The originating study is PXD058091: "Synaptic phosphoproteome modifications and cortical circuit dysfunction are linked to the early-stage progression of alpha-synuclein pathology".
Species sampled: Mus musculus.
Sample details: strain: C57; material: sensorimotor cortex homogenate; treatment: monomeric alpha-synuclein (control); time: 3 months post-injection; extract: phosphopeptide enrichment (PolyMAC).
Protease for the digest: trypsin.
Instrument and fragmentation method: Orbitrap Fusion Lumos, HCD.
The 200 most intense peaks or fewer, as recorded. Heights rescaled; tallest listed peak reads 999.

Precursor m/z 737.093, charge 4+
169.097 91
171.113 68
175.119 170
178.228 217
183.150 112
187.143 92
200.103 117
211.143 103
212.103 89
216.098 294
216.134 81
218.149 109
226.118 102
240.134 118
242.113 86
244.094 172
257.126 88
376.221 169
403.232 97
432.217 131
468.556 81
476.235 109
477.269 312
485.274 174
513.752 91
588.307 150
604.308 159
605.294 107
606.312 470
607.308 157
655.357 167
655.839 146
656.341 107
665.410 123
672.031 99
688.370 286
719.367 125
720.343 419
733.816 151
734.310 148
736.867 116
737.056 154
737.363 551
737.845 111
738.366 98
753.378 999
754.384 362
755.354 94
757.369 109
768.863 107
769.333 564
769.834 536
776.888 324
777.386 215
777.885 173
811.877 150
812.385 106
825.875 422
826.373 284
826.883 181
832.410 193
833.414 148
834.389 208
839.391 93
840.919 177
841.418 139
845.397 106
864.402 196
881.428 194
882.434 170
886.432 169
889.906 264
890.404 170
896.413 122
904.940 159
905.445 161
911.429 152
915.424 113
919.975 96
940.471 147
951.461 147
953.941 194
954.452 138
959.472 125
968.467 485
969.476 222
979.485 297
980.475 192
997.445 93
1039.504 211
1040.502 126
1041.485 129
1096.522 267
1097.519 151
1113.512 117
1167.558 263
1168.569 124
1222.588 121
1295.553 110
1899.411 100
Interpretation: DQKLS(+79.97)ELDDRADALQAGASQFETSAAK, confident
Modified residues: phosphorylation on S5 | Monoisotopic mass: 2944.3451 Da | Bond coverage: 15 of 26 | Residues whose order the peaks leave open: D1-Q2, K3-L4, S5-D12, S24-A25, A26-K27
Ions assigned:
- internal-QA, 200.103
- a2, 216.098
- y2, 218.149
- b2, 244.094
- internal-QAG, 257.126
- y4, 376.221
- y8-H2O^2+, 432.217
- y9-NH3^2+, 476.235
- y5, 477.269
- b4, 485.274
- b9-H3PO4^2+, 513.752
- y6-H2O, 588.307
- y6, 606.312
- b13-H3PO4^2+, 720.343
- b12^2+, 733.816
- y7, 753.378
- y7 M+1, 754.384
- b13^2+, 769.333
- b13^2+ M+1, 769.834
- b14-H3PO4^2+, 776.888
- b14-H3PO4^2+ M+1, 777.386
- b14-H3PO4^2+ M+2, 777.885
- b14^2+, 825.875
- b14^2+ M+1, 826.373
- b15-H3PO4^2+, 840.919
- b15-H3PO4^2+ M+1, 841.418
- y8-NH3, 864.402
- y8, 881.428
- y8 M+1, 882.434
- b15^2+, 889.906
- b15^2+ M+1, 890.404
- b17-H3PO4^2+, 904.940
- b17-H3PO4^2+ M+1, 905.445
- b18-H3PO4^2+, 940.471
- y9-NH3, 951.461
- b17^2+, 953.941
- y9, 968.467
- y9 M+1, 969.476
- y10, 1039.504
- y10 M+1, 1040.502
- y11, 1096.522
- y11 M+1, 1097.519
- y12, 1167.558
- y12 M+1, 1168.569